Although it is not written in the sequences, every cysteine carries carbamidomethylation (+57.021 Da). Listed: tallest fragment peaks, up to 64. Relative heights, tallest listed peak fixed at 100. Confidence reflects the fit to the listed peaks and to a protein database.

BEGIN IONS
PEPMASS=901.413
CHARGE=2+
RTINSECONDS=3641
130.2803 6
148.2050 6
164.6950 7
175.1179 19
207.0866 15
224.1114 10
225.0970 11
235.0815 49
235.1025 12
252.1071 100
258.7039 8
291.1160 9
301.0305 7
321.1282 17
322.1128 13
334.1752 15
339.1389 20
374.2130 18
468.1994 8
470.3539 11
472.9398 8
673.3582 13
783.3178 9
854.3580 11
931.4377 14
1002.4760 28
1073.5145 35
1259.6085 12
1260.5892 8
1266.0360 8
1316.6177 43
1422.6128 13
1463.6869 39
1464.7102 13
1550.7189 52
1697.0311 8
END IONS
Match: NHSFGWAAEEAVEQAR
ID confidence: near certain, 99%
PTMs: none
Bonds covered: 10 of 15
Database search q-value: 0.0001
Protein match: Cysteine desulfurase IscS (iscS, A0A0K2GIC1)
Location: 38-53
Protein's organism: Nitrospira moscoviensis
Neutral mass: 1800.811 Da
Residues whose order the peaks leave open: N1-H2, A11-E13, Q14-A15
Fragment assignments:
175.12 → y1
207.09 → internal-HS-H2O
224.11 → a2
225.10 → internal-HS
235.08 → b2-NH3
252.11 → b2
321.13 → b3-H2O
322.11 → b3-NH3
339.14 → b3
374.21 → y3
468.20 → b4-H2O
673.36 → y6
783.32 → b7-NH3
854.36 → b8-NH3
931.44 → y8
1002.48 → y9
1073.51 → y10
1259.61 → y11
1316.62 → y12
1463.69 → y13
1550.72 → y14

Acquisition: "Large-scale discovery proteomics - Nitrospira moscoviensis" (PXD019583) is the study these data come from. organism=Nitrospira moscoviensis. Sample details: run type: fraction series; strain: M-1; genome: NZ_CP011801.1; material: cells; medium: NOB mineral salts medium with nitrite; setting: membrane bioreactor, steady state; extract: soluble protein fraction, high pH reversed-phase fractionated; fraction: high pH fraction 4. Cleaved with trypsin. Mass spectrometer used: Q Exactive.